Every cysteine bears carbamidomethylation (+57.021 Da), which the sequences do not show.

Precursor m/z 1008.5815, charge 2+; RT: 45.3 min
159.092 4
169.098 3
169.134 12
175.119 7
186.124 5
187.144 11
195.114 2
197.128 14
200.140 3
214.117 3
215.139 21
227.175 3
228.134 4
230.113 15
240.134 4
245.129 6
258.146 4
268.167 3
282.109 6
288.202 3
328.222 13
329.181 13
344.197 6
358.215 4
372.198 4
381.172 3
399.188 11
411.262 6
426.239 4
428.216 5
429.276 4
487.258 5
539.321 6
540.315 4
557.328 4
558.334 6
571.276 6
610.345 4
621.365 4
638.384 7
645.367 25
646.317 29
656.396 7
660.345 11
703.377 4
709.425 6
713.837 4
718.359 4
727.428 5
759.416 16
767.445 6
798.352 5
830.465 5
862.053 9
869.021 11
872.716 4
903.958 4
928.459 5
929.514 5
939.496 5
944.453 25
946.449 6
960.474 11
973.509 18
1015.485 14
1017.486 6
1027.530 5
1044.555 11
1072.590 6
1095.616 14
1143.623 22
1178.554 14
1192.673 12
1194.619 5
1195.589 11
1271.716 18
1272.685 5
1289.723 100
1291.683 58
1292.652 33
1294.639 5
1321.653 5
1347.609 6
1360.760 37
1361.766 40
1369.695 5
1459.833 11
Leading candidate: TLLTQVAPPGVTAHVVDVAK - probable
PTMs: none
Precursor error: +3.4 ppm
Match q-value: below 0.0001
Residues the ladder does not order: T1-L2, G10-A13, H14-K20
Matched peaks:
- a2, 187.144
- b2-H2O, 197.128
- y2-H2O, 200.140
- b2, 215.139
- int GVT-H2O, 240.134
- int GVT, 258.146
- int VAP, 268.167
- b3, 328.222
- int TQV, 329.181
- b4-H2O, 411.262
- int PGVTA, 426.239
- b4, 429.276
- b5-H2O, 539.321
- b5, 557.328
- b6-H2O, 638.384
- y13++, 645.367
- b6, 656.396
- b7-H2O, 709.425
- b7, 727.428
- y7, 767.445
- y11, 1095.616
- y12, 1192.673
- y13-H2O, 1271.716
- y13-NH3, 1272.685
- y13, 1289.723
- y14, 1360.760
- y14 isotope, 1361.766
- y15, 1459.833

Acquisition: Digestion: trypsin. Spectra were recorded on Q Exactive HF using HCD fragmentation.